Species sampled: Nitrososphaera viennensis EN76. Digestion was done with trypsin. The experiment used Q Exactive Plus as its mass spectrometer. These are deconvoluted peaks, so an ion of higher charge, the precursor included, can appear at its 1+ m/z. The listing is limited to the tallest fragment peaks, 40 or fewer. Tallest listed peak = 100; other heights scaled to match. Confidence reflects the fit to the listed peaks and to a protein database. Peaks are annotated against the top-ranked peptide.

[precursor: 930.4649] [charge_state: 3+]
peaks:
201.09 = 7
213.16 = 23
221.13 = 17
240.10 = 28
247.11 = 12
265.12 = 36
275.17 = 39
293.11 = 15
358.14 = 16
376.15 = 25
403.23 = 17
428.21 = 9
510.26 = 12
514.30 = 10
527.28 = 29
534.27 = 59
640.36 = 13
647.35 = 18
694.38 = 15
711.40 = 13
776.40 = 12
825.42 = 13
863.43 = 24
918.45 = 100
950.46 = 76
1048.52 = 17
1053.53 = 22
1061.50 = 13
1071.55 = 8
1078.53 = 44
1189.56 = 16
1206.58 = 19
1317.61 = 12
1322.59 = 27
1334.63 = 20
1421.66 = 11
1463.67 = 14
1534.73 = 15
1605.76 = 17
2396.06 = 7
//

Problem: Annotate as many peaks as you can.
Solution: 950.46 = y9 | 534.27 = y5 | 1078.53 = y10 | 275.17 = y3 | 527.28 = b5 | 863.43 = y8 | 213.16 = b2 | 1053.53 = b10-H2O | 1334.63 = y12 | 1206.58 = y11 | 647.35 = y6 | 403.23 = y4 | 1605.76 = y15 | 1189.56 = y11-NH3 | 1534.73 = y14 | 694.38 = b7-NH3 | 1463.67 = y13 | 711.40 = b7 | 825.42 = b8-NH3 | 640.36 = b6 | 1061.50 = y10-NH3 | 510.26 = b5-NH3 | 776.40 = y7 | 1317.61 = y12-NH3 | 428.21 = LENA internal | 1071.55 = b10 | 201.09 = AE internal

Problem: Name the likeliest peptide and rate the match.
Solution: VLENALAMQTIAAEQQQSSEIMQGAK (99%)

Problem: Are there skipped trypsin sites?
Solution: Count: 0.